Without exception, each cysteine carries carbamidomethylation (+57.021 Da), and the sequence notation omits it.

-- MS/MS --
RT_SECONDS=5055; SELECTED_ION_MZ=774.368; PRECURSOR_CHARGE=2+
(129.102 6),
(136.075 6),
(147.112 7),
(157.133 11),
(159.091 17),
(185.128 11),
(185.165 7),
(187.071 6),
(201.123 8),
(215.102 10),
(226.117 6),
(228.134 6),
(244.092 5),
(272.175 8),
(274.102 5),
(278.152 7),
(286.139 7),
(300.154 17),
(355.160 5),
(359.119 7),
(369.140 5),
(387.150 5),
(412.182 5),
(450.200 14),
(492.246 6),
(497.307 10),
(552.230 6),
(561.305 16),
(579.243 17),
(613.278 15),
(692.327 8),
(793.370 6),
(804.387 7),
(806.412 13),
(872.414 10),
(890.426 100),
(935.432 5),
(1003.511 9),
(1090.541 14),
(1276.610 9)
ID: GDVDASLPTIEGDMK, confident, 99%
Modified residues: none
Calculated monoisotopic mass: 1546.7185 Da
Explained intensity: 64%
Cleavages seen: 11 of 14
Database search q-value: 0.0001
Source protein: AHNAK nucleoprotein (AHNAK, A0A671VWS5)
Species: Sparus aurata
Neutral mass: 1546.721 Da
Residues whose order the peaks leave open: G1-V3, G12-D13
Fragment assignments: [(129.102, "y1-18"), (147.112, "y1"), (187.071, "DA internal"), (201.123, "SL internal"), (215.102, "DV internal"), (274.102, "DAS internal"), (278.152, "y2"), (286.139, "VDA internal"), (300.154, "IEG internal"), (369.140, "b4-18"), (387.150, "b4"), (450.200, "y4"), (579.243, "y5"), (613.278, "PTIEGD internal"), (692.327, "y6"), (793.370, "y7"), (872.414, "y8-18"), (890.426, "y8"), (1003.511, "y9"), (1090.541, "y10"), (1276.610, "y12")]

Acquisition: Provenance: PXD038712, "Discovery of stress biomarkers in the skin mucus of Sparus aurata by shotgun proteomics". Material from Sparus aurata was analysed. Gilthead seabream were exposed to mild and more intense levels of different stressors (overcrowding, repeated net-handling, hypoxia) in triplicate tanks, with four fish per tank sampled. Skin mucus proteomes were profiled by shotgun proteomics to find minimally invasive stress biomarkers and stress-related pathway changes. Sample details: material: skin mucus; treatment: hypoxia. Digestion was done with trypsin. The mass spectrometer was Q Exactive.